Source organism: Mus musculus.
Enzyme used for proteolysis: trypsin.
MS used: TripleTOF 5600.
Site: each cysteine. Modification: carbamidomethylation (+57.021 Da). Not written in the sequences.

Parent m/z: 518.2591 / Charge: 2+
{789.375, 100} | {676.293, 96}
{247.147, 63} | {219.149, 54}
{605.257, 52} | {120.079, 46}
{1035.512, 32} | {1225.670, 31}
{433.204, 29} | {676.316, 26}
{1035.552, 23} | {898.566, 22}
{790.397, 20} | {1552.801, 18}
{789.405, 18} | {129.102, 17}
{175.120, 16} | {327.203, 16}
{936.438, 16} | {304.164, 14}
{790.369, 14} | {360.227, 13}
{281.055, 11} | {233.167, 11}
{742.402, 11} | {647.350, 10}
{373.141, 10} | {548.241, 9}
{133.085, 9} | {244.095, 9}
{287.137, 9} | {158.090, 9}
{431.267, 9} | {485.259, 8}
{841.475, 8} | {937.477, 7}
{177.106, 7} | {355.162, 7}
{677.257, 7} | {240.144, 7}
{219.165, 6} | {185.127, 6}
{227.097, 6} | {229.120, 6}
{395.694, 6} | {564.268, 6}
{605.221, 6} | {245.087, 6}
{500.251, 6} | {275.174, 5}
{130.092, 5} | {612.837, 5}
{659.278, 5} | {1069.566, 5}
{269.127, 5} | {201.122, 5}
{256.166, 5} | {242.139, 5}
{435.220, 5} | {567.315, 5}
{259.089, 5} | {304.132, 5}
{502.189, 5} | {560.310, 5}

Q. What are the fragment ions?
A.
m/z 175.12: y1+ +R
m/z 304.16: y2+ +E
m/z 433.20: y3+ +E
m/z 548.24: y4+ +D
m/z 605.26: y5+ +G
m/z 676.29: y6+ +A
m/z 789.38: y7+ +I
m/z 936.44: y8+ +F
m/z 247.15: b2+ +VF
m/z 360.23: b3+ +I
m/z 431.27: b4+ +A
m/z 158.09: y1-NH3+
m/z 287.14: y2-NH3+
m/z 219.15: a2+
m/z 1035.51: prec+
m/z 244.10: int AGD
m/z 120.08: immonium F

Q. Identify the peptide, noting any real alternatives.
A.
- VFIAGDEER, confident

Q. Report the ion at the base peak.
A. The m/z 789.375 peak is y7+, meaning the last 7 residues (IAGDEER), charge 1+.

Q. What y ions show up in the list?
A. y1, y2, y3, y4, y5, y6, y7 and y8.

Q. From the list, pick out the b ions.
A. b2, b3 and b4.